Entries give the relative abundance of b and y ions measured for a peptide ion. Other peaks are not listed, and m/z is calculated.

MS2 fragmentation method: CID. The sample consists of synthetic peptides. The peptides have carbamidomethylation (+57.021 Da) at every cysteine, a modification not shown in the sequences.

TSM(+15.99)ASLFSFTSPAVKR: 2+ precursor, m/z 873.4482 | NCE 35
1410.774(1) y(13); 1339.737(4) y(12); 1252.705(5) y(11); 1139.621(20) y(10); 992.552(19) y(9); 905.520(8) y(8); 841.376(100) b(8); 822.924(3) y(15)^2
779.408(4) y(14)^2; 758.452(10) y(7); 754.344(2) b(7); 705.891(1) y(13)^2; 670.372(2) y(12)^2; 657.404(8) y(6); 570.372(9) y(5); 303.214(1) y(2)

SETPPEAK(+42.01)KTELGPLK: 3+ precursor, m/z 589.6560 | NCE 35
810.928(2) b(15)^2; 775.943(100) y(14)^2; 757.445(2) y(7); 725.419(68) y(13)^2; 712.315(1) b(7); 677.348(21) b(12)^2; 656.398(2) y(6); 620.806(1) b(11)^2
563.845(7) y(10)^2; 528.327(3) y(9)^2; 527.355(2) y(5); 505.761(4) b(9)^2; 414.271(3) y(4); 318.130(9) b(3); 217.082(12) b(2)

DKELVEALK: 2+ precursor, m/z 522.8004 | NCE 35
898.488(12) b(8); 801.472(100) y(7); 785.404(4) b(7); 714.367(5) b(6); 672.429(54) y(6); 585.324(7) b(5); 559.345(26) y(5); 486.256(10) b(4)
465.287(82) y(8)^2; 460.277(16) y(4); 373.172(21) b(3); 336.718(2) y(6)^2; 331.234(10) y(3); 260.197(3) y(2); 244.129(16) b(2)

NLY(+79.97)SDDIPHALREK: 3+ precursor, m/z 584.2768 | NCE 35
963.573(3) y(8); 901.334(2) b(7); 850.489(6) y(7); 818.890(3) y(13)^2; 802.859(3) b(13)^2; 788.250(11) b(6); 762.348(100) y(12)^2; 753.437(17) y(6)
738.338(2) b(12)^2; 673.223(2) b(5); 640.833(37) y(11)^2; 616.378(4) y(5); 603.745(1) b(10)^2; 597.317(5) y(10)^2; 568.226(9) b(9)^2; 558.196(13) b(4)
545.341(6) y(4); 539.804(18) y(9)^2; 482.290(43) y(8)^2; 471.164(6) b(3); 432.257(1) y(3); 425.748(20) y(7)^2; 377.222(5) y(6)^2; 228.134(8) b(2)

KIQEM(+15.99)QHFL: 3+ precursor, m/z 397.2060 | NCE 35
691.323(4) y(5); 646.323(2) b(5); 544.288(37) y(4); 531.258(6) y(8)^2; 529.758(43) b(8)^2; 499.287(17) b(4); 474.716(23) y(7)^2; 456.224(12) b(7)^2
416.229(14) y(3); 410.687(40) y(6)^2; 387.694(100) b(6)^2; 370.245(74) b(3); 346.165(26) y(5)^2; 323.665(41) b(5)^2; 279.170(5) y(2); 272.648(5) y(4)^2
250.147(4) b(4)^2; 242.186(12) b(2); 185.626(2) b(3)^2; 132.102(10) y(1)

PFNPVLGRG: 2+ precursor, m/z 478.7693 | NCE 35
859.478(7) y(8); 712.410(78) y(7); 668.377(4) b(6); 598.367(100) y(6); 555.293(2) b(5); 501.314(4) y(5); 456.224(12) b(4); 441.253(9) b(8)^2
430.243(1) y(8)^2; 402.246(8) y(4); 359.171(59) b(3); 356.709(10) y(7)^2; 299.687(3) y(6)^2; 289.162(9) y(3); 245.128(32) b(2)

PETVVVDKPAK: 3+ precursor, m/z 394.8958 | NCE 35
868.477(1) b(8); 756.461(19) y(7); 740.383(8) b(7); 657.393(46) y(6); 625.356(9) b(6); 558.325(71) y(5); 543.314(46) y(10)^2; 526.287(94) b(5)
518.787(9) b(10)^2; 483.269(5) b(9)^2; 478.792(100) y(9)^2; 443.298(27) y(4); 434.742(5) b(8)^2; 428.269(18) y(8)^2; 427.219(51) b(4); 378.734(52) y(7)^2
329.200(37) y(6)^2; 328.150(73) b(3); 315.203(45) y(3); 279.666(9) y(5)^2; 227.103(32) b(2); 222.152(12) y(4)^2; 218.150(3) y(2); 147.113(9) y(1)

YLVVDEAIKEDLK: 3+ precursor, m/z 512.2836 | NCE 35
686.390(5) y(12)^2; 638.327(9) b(11)^2; 629.848(100) y(11)^2; 580.814(17) b(10)^2; 530.780(2) y(9)^2; 504.266(3) y(4); 475.292(1) b(4); 473.266(2) y(8)^2
376.223(2) b(3); 277.155(12) b(2); 260.197(4) y(2)